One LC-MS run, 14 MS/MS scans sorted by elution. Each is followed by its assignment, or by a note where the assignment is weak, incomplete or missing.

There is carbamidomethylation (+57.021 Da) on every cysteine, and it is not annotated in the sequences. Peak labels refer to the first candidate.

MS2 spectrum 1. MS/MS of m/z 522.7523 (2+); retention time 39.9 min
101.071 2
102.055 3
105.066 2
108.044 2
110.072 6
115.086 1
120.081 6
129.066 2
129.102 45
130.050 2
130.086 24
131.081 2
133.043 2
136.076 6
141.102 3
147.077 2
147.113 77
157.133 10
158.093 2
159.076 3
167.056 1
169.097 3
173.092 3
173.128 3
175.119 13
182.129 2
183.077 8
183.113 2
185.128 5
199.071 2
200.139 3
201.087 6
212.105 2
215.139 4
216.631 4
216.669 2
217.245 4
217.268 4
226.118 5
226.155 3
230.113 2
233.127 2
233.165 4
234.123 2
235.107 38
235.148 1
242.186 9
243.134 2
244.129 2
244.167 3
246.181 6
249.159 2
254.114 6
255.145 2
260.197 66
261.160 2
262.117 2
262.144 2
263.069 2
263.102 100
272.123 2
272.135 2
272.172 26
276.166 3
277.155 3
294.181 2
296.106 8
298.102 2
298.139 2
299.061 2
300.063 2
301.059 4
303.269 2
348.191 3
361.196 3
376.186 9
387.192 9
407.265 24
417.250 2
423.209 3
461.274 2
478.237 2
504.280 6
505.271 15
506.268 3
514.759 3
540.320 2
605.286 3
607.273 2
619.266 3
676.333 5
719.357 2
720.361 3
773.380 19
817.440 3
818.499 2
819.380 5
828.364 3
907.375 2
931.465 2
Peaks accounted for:
ion	m/z
y1 +R	175.119
y2 +T	276.166
y5 +EAE	605.286
y6 +A	676.333
y7 +P	773.380
y7++	387.192
b2 +(+42.01)-AS	201.087
b3 +A	272.123
y1-NH3	158.093
b2-H2O	183.077
b3-H2O	254.114
a2	173.092
a3	244.129
imm E	102.055
Peptide: (+42.01)-ASAPAEAETR (90%)
Backbone bonds with an ion: 6 of 9
Stretches of unproven order: A1-S2, E6-E8

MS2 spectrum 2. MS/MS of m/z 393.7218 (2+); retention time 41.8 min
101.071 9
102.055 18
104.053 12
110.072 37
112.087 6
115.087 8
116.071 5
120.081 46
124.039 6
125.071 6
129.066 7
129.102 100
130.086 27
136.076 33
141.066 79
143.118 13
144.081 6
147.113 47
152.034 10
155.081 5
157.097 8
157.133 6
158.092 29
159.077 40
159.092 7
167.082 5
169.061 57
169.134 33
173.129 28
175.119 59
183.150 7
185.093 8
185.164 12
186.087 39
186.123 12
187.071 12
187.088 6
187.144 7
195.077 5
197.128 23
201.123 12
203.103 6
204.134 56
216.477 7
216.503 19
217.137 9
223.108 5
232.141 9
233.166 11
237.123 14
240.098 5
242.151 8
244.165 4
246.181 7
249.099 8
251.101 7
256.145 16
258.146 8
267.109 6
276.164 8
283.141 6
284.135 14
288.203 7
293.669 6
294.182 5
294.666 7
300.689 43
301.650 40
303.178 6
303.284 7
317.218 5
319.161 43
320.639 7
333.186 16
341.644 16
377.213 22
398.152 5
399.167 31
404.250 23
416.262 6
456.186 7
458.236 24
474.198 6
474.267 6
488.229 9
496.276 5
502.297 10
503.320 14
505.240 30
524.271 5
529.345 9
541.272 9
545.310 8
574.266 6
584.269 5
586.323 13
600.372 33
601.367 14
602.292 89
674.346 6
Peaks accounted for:
ion	m/z
y1 +K	147.113
y2 +G	204.134
y3 +L	317.218
y4 +S	404.250
y5 +V	503.320
y6 +P	600.372
y6++	300.689
b2 +GE	187.071
y1-H2O	129.102
y1-NH3	130.086
y2-H2O	186.123
b2-H2O	169.061
a2	159.077
int SLG	258.146
imm E	102.055
Peptide: GEPVSLGK (99%)
Backbone bonds with an ion: 6 of 7
Stretches of unproven order: G1-E2

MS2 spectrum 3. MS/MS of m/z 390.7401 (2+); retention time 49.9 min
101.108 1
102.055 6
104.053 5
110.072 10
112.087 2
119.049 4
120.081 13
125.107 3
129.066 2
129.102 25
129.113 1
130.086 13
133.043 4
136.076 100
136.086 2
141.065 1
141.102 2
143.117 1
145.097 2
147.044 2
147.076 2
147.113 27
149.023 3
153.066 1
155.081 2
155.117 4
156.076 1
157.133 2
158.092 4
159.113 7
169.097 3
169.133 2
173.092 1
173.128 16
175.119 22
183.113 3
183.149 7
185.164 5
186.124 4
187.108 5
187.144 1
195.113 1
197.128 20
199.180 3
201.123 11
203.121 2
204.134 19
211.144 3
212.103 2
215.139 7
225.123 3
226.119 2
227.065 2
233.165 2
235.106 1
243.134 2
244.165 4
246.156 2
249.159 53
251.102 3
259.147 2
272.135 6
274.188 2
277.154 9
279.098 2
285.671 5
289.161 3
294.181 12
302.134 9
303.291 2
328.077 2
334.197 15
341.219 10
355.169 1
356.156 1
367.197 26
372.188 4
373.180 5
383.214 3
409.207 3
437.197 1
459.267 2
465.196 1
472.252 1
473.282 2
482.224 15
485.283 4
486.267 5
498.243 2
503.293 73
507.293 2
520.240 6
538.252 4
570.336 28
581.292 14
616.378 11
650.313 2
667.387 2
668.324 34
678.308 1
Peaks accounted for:
ion	m/z
y1 +R	175.119
y4 +NAL	473.282
y5 +P	570.336
y5++	285.671
y6 +P	667.387
y6++	334.197
b2 +LP	211.144
y1-NH3	158.092
y5-NH3++	277.154
a2	183.149
imm R-NH3	112.087
imm R	129.113
Peptide: LPPNALR (90%)
Backbone bonds with an ion: 4 of 6
Stretches of unproven order: N4-L6

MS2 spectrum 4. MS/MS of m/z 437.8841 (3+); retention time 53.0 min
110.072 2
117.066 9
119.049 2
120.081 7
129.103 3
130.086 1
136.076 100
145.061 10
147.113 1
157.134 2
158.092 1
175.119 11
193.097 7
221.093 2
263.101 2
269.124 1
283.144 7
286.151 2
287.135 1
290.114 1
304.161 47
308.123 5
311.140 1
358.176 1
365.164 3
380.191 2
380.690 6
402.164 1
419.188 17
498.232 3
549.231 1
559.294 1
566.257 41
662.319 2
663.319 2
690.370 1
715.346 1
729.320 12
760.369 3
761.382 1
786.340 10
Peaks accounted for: no ion series assigned
Peptide: not identified
Some peaks fit a peptide that may have been co-isolated: SGYFDER/2 at m/z 437.19, with b2 145.061, y1 175.119, y2 304.161, b3 308.123, y3 419.188, y4 566.257, y5 729.320, y6 786.340

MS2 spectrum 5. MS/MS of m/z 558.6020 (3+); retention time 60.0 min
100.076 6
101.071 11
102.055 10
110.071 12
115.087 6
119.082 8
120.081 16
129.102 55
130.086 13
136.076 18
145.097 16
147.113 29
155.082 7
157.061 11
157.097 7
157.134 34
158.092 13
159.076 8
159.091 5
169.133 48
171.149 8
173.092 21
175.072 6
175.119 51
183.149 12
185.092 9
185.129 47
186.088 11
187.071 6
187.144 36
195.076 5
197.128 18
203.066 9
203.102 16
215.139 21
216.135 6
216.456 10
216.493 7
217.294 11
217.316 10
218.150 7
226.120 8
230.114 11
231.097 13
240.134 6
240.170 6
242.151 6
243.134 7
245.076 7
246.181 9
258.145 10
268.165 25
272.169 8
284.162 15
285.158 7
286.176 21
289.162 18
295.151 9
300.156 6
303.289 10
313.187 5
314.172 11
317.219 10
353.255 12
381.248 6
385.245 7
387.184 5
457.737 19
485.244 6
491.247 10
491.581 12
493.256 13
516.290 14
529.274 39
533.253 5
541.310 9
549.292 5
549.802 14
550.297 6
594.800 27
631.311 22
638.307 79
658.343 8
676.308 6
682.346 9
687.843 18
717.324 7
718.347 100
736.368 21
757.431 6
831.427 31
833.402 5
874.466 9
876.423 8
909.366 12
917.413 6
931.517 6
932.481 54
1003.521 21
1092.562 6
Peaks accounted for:
ion	m/z
y1 +R	175.119
y10++	529.274
y11++ +M	594.800
y12++ +S	638.307
y13++ +V	687.843
y14++ +P	736.368
y14+++	491.247
b2 +SD	203.066
y1-NH3	158.092
y4-NH3++	230.114
a2	175.072
y14+++ isotope	491.581
Peptide: SDPVSMPGSSRPVSDR (90%)
Backbone bonds with an ion: 6 of 15
Stretches of unproven order: S1-D2, P7-D15

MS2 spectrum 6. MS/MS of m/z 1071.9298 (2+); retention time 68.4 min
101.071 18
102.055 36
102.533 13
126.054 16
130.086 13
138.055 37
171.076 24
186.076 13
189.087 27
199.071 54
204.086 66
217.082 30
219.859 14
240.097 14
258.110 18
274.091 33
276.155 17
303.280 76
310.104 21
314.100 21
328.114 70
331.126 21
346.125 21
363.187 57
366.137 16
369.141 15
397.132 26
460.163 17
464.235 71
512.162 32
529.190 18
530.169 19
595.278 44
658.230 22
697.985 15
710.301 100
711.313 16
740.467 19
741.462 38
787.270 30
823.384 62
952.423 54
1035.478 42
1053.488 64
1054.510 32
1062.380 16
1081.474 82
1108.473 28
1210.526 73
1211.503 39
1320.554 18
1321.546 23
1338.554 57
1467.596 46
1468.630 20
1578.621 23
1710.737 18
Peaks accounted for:
ion	m/z
y2 +EK	276.155
y3 +S	363.187
y4 +T	464.235
y5 +M	595.278
y6 +D	710.301
y7 +I	823.384
y8 +E	952.423
y9 +E	1081.474
y10 +E	1210.526
y11 +Q	1338.554
y12 +E	1467.596
b2 +ES	217.082
b3 +E	346.125
b9	1062.380
y1-NH3	130.086
y11-H2O	1320.554
y11-NH3	1321.546
y13-NH3	1578.621
b2-H2O	199.071
b3-H2O	328.114
b5-H2O	530.169
b6-H2O	658.230
b7-H2O	787.270
a1	102.055
a2	189.087
int QE-H2O	240.097
int QE	258.110
int SDQ	331.126
int ESDQ	460.163
imm Q	101.071
Peptide: ESESDQEQEEEIDMTSEK (99%)
Backbone bonds with an ion: 13 of 17
Stretches of unproven order: E1-S2, S4-Q6, E17-K18

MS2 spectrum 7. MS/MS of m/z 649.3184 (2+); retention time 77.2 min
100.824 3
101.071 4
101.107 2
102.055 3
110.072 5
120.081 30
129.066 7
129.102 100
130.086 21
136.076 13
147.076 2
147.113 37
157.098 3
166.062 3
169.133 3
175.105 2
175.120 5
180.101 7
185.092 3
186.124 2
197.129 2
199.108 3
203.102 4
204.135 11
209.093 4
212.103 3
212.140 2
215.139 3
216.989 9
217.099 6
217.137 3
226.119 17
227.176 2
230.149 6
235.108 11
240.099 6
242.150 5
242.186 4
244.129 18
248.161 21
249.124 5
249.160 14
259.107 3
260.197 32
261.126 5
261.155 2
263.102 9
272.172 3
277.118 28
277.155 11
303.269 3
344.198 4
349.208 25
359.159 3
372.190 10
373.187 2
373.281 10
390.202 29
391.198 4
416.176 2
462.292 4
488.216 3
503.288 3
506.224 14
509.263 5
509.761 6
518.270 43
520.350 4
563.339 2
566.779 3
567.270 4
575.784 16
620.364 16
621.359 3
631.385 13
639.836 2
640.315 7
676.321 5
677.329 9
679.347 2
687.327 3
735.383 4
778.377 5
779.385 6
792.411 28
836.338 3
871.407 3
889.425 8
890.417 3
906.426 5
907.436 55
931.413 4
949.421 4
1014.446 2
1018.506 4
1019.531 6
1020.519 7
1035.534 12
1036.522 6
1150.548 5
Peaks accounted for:
ion	m/z
y1 +K	147.113
y9	1150.548
y9++	575.784
b2 +FL	261.155
b3 +E	390.202
b4 +Q	518.270
y1-H2O	129.102
y1-NH3	130.086
y2-NH3	244.129
y5-NH3	676.321
y9-H2O++	566.779
y9-NH3++	567.270
b3-H2O	372.190
b7-H2O	890.417
precursor-H2O++	640.315
imm Q	101.071
imm K	101.107
imm E	102.055
imm F	120.081
Peptide: FLEQSM(+15.99)RENK (35%)

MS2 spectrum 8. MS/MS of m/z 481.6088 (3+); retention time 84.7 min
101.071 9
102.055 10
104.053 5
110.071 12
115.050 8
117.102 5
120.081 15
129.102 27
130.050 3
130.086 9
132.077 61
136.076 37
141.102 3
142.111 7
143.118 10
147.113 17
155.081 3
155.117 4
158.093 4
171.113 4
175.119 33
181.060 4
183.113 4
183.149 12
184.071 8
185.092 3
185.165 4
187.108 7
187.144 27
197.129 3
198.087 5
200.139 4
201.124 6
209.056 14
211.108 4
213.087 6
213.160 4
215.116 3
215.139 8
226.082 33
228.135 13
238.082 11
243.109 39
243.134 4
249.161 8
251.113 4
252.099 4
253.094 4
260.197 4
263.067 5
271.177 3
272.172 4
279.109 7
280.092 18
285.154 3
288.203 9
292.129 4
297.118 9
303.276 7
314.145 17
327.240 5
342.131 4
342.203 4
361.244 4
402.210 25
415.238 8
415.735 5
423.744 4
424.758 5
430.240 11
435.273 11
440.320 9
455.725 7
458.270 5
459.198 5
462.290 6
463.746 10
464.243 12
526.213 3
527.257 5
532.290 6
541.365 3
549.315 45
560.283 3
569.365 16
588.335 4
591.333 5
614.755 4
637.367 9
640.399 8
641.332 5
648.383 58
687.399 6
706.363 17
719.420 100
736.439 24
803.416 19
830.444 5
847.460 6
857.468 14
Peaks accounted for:
ion	m/z
y1 +K	147.113
y2 +L	260.197
y3 +T	361.244
y4 +T	462.290
y5 +E	591.333
y6 +D	706.363
y7 +P	803.416
y7++	402.210
b3 +KVV	327.240
b4 +L	440.320
b5 +E	569.365
b6 +A	640.399
y1-H2O	129.102
y1-NH3	130.086
b3-H2O++	155.117
imm E	102.055
Peptide: KVVLEAPDETTLK (90%)
Backbone bonds with an ion: 10 of 12
Stretches of unproven order: K1-V3
Likely co-fragmented peptide: NQAVNFLR/2 at m/z 481.26, with y1 175.119, b2 243.109, y2 288.203, b3 314.145, y3 435.273, b5 527.257, y4 549.315, y5 648.383, y6 719.420

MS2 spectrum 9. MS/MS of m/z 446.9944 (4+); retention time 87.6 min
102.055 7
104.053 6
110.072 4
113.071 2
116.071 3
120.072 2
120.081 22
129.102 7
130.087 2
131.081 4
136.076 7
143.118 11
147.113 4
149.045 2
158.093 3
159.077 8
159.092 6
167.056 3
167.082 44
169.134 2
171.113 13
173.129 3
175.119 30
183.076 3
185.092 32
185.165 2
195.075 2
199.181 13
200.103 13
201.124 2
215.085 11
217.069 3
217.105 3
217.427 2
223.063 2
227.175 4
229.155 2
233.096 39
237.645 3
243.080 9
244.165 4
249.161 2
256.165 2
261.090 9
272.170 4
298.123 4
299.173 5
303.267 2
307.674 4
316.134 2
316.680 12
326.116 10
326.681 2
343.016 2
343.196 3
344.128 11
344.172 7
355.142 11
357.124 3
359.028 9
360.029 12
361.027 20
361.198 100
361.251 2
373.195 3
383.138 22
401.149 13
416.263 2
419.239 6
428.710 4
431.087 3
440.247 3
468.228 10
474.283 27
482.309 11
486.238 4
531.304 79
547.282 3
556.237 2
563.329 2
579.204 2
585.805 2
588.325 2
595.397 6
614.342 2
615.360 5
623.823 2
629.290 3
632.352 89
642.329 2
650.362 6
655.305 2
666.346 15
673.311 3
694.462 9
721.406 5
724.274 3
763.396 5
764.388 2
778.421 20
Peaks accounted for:
ion	m/z
y1 +R	175.119
y2 +P	272.170
y3 +F	419.239
y5 +PV	615.360
y11++	623.823
b3 +KVD	343.196
b4 +P	440.247
b11++	585.805
y1-NH3	158.093
imm F	120.081
Peptide: KVDPVSSDKVDPVFPR (90%)
Backbone bonds with an ion: 7 of 15
Stretches of unproven order: K1-D3, S6-D11, P12-V13
Likely co-fragmented peptide: IGASFLQR/2 at m/z 446.26, with b2 171.113, y3 416.263, y4 563.329, y5 650.362, y7 778.421

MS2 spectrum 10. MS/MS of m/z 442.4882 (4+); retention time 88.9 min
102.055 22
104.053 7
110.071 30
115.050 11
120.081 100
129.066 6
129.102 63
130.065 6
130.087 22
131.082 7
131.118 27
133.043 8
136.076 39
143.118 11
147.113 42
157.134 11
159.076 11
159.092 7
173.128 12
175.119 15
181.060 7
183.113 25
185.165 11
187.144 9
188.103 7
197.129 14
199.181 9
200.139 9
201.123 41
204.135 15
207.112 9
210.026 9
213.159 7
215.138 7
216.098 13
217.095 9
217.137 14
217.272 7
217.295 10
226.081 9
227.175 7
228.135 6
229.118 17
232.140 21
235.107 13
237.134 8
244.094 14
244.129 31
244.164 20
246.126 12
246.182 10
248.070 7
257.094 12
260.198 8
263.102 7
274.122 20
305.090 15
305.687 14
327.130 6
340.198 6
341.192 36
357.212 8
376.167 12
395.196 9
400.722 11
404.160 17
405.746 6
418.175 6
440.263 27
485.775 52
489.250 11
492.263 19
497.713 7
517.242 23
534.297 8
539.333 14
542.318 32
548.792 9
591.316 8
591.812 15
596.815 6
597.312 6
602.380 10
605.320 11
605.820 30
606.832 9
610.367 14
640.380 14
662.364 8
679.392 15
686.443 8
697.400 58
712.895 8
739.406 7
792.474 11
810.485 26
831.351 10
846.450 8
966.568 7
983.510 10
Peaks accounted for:
ion	m/z
y1 +K	147.113
y2 +V	246.182
y5 +LDK	602.380
y7 +ED	846.450
y8 +H	983.510
y8++	492.263
y10++ +NI	605.820
y11++ +L	662.364
y12++ +T	712.895
b2 +VE	229.118
y1-H2O	129.102
y1-NH3	130.087
y10-H2O++	596.815
y10-NH3++	597.312
b9-NH3++	517.242
a2	201.123
imm E	102.055
imm H	110.071
Peptide: VENTLNIHEDLDKVK (99%)
Backbone bonds with an ion: 9 of 14
Stretches of unproven order: V1-E2, N6-I7, E9-D10, L11-K13

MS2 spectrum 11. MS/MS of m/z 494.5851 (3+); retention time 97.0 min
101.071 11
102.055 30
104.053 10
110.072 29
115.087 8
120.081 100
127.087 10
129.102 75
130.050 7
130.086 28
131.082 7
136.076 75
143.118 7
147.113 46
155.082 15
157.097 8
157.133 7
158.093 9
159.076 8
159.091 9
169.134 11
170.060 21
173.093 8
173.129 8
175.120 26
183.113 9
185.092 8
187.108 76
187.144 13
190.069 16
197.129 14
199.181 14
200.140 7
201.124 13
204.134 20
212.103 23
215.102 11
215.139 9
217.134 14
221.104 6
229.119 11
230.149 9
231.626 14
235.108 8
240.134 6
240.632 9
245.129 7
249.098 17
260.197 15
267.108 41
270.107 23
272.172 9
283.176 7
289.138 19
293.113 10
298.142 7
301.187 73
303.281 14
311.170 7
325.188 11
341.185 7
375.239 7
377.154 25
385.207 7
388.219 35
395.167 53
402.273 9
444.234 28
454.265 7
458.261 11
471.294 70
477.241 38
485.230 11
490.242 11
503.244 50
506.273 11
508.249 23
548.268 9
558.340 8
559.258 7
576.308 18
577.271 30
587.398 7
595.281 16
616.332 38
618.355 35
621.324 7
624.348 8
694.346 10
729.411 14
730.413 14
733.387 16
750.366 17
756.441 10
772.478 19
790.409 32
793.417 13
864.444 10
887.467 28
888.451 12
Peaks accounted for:
ion	m/z
y1 +K	147.113
y2 +L	260.197
y4 +PN	471.294
y5 +F	618.355
y6 +D	733.387
y7 +G	790.409
y8 +P	887.467
y8++	444.234
b2 +EH	267.108
b3 +Q	395.167
b4 +I	508.249
b5 +S	595.281
b5++	298.142
y1-H2O	129.102
y1-NH3	130.086
y4-NH3	454.265
b2-H2O	249.098
b3-H2O	377.154
b4-H2O	490.242
b5-H2O	577.271
b5-H2O++	289.138
a1	102.055
int PGD	270.107
int PNL	325.188
imm Q	101.071
imm H	110.072
imm F	120.081
Peptide: EHQISPGDFPNLK (99%)
Backbone bonds with an ion: 10 of 12
Stretches of unproven order: E1-H2, P10-N11

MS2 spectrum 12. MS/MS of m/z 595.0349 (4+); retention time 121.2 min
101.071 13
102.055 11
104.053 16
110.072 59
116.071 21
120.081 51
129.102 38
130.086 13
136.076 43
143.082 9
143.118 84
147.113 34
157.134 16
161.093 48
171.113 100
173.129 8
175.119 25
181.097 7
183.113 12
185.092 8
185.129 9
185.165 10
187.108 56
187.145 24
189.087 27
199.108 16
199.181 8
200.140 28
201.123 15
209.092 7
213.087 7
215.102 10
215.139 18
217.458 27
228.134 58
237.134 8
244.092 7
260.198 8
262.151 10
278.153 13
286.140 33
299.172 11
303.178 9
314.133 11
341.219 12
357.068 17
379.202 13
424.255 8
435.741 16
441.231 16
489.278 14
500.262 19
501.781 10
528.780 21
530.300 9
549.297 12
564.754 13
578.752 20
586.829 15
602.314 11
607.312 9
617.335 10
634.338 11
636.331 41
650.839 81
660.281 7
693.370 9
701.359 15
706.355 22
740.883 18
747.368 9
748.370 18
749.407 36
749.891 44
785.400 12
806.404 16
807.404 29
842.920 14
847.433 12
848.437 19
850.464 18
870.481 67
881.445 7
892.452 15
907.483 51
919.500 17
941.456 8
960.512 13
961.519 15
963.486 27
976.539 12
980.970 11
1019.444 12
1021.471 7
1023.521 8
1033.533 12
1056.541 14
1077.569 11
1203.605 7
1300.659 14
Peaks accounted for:
ion	m/z
y1 +R	175.119
y2 +S	262.151
y4 +NL	489.278
y5 +Q	617.335
y8 +PGV	870.481
y8++	435.741
y9 +Y	1033.533
y17++	980.970
b2 +TS	189.087
b3 +P	286.140
y11-NH3	1300.659
a2	161.093
imm Q	101.071
imm M	104.053
imm H	110.072
imm F	120.081
imm Y	136.076
Peptide: TSPMSHSFANFHYPGVQNLSR (90%)
Backbone bonds with an ion: 9 of 20
Stretches of unproven order: T1-S2, S5-H12, P14-V16, N18-L19
Likely co-fragmented peptide: LGLGTLSSSLSR/2 at m/z 595.84, with b2 171.113, b4 341.219, y5 549.297, y6 636.331, y8 850.464, y9 907.483

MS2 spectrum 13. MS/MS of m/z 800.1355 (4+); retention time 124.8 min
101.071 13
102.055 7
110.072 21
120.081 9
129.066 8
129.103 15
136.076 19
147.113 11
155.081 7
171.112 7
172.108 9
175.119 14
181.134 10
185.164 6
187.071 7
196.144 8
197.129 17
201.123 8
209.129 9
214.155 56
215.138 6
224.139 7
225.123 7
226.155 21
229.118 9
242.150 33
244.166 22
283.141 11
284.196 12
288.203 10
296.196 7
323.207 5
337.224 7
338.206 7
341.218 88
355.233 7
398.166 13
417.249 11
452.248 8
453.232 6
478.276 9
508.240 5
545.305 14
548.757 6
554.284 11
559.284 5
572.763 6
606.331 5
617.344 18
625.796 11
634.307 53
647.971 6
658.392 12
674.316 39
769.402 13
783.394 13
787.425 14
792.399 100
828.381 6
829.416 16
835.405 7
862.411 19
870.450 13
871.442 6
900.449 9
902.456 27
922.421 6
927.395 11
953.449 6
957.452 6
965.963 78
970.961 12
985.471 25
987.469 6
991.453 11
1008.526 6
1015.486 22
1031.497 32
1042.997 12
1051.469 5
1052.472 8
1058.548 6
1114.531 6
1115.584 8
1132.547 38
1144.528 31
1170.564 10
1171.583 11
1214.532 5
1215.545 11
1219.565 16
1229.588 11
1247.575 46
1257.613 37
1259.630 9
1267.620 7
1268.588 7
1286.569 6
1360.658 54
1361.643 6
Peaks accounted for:
ion	m/z
y1 +K	147.113
y2 +P	244.166
y3 +P	341.218
y3++	171.112
y4 +H	478.276
y5 +Q	606.331
y6 +Y	769.402
y7 +T	870.450
y8 +D	985.471
y10 +GQ	1170.564
y11 +P	1267.620
y11++	634.307
y16++	922.421
y17++ +P	970.961
b5	617.344
b7 +PD	829.416
b8 +A	900.449
b9 +D	1015.486
b9++	508.240
b10 +E	1144.528
b10++	572.763
b11 +L	1257.613
b17++	965.963
b19++ +PG	1042.997
y1-H2O	129.103
y2-H2O	226.155
y3-H2O	323.207
y9-NH3++	548.757
y11-NH3++	625.796
b17-NH3++	957.452
int PGQ	283.141
int DPGQ	398.166
int PKGEF	559.284
int PKGEFD	674.316
imm Q	101.071
imm E	102.055
imm H	110.072
imm F	120.081
imm Y	136.076
Peptide: FRLEAPDADELPKGEFDPGQDTYQHPPK (99%)
Backbone bonds with an ion: 18 of 27
Stretches of unproven order: F1-A5, P6-D7, K13-D17

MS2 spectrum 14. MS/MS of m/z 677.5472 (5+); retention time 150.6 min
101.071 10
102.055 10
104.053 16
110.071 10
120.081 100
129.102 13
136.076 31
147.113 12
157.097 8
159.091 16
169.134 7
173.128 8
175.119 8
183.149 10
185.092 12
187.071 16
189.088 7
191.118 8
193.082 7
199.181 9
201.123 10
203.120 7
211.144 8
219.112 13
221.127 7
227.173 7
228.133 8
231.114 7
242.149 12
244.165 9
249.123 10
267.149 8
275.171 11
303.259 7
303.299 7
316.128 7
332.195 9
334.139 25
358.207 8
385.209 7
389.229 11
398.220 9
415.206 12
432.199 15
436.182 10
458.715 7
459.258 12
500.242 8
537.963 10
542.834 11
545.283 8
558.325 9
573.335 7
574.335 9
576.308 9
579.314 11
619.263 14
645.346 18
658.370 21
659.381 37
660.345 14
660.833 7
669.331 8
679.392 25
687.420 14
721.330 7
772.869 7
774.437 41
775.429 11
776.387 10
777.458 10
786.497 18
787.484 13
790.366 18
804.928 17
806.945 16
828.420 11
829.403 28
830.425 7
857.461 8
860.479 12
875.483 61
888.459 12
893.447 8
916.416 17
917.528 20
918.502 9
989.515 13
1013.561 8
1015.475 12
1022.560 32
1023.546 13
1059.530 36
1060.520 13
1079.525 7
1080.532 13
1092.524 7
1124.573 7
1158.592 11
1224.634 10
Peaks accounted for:
ion	m/z
y1 +K	147.113
y4 +SHE	500.242
y12	1224.634
y16++	804.928
b9	1079.525
b13++	790.366
b19++	1080.532
y1-H2O	129.102
a1	102.055
imm Q	101.071
imm H	110.071
imm Y	136.076
imm W	159.091
Peptide: ENIATHHLYQAWDPVPSLSPATTGALISHEK (60%)

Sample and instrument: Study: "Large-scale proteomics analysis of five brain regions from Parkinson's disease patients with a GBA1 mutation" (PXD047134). Sampled organism(s): Homo sapiens. The sample: material: brain tissue; clinical group: control. The protease here was trypsin. Recorded with HCD fragmentation (instrument: Q Exactive HF).